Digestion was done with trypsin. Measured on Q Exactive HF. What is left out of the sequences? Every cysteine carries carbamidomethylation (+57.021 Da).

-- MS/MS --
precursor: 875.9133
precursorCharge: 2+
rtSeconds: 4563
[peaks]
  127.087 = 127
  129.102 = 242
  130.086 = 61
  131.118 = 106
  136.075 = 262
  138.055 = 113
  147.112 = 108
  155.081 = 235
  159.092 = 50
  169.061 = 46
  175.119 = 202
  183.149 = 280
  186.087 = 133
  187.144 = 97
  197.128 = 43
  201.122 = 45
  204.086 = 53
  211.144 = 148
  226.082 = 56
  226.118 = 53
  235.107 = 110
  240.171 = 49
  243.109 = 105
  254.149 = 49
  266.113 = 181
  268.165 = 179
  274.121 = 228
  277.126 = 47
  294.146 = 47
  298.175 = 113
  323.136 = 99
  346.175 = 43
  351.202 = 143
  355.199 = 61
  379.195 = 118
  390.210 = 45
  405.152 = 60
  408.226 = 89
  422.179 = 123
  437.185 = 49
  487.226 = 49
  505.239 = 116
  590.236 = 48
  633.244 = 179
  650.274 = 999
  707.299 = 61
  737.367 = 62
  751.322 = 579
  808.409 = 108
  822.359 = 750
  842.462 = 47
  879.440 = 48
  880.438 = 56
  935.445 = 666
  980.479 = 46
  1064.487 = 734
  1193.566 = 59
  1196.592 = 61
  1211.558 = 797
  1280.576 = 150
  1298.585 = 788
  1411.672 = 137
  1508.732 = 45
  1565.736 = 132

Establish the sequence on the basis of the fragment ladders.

Precursor m/z 875.9133, charge 2+, neutral mass 1749.812 Da.

y ladder from the C-terminus, baseline water + proton = 19.018:
y1 175.119: +156.101 = R
y3 422.179: +247.060 = perhaps C(+57.02) + S (order unknown)
y5 650.274: +228.095 = perhaps D + L/I, or E + V, or M + P, or N + N (order unknown)
y6 751.322: +101.048 = T
y7 822.359: +71.037 = A
y8 935.445: +113.086 = L/I
y9 1064.487: +129.042 = E
y10 1211.558: +147.071 = F
y11 1298.585: +87.027 = S
y12 1411.672: +113.087 = L/I
y13 1508.732: +97.060 = P
y14 1565.736: +57.004 = G
Delta (MH+ - last y): 185.08 = perhaps A + N, or G + Q (order unknown)

b series, N-terminal residue first, counted from a proton (1.007):
b2 186.087: +185.080 = perhaps A + N, or G + Q (order unknown)
b3 243.109: +57.022 = G

Putting the steps together: [185.080 Da]GPLSFELAT[228.095 Da][247.060 Da]R. This is not a full sequence. Mass does not tell L from I, so L stands for either.

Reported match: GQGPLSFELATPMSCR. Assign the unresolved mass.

Gap 185.080 -> GQ (185.080)
Gap 228.095 -> PM (228.093)
Gap 247.060 -> SC[Carbamidomethyl] (247.063)
The whole peptide comes to 1749.818 Da, against 1749.812 measured.

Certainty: 99%
Assignments: 127.087: internal GP-CO, 155.081: internal GP, 169.061: b2-NH3, 175.119: y1, 183.149: internal PL-CO, 186.087: b2, 201.122: internal LS, 211.144: internal PL, 226.082: b3-NH3, 235.107: internal SF, 243.109: b3, 268.165: internal GPL, 298.175: internal PLS, 323.136: b4-NH3, 355.199: internal GPLS, 405.152: y3-NH3, 422.179: y3, 633.244: y5-NH3, 650.274: y5, 751.322: y6, 822.359: y7, 935.445: y8, 1064.487: y9, 1211.558: y10, 1280.576: y11-H2O, 1298.585: y11, 1411.672: y12, 1508.732: y13, 1565.736: y14
Likely interfering peptide: LCYVALDFEQEM[Oxidation]QTAASSSSLEK, charge 3, m/z 875.07; its peaks: 147.112: y1, 274.121: b2, 437.185: b3, 737.367: y7, 808.409: y8, 879.440: y9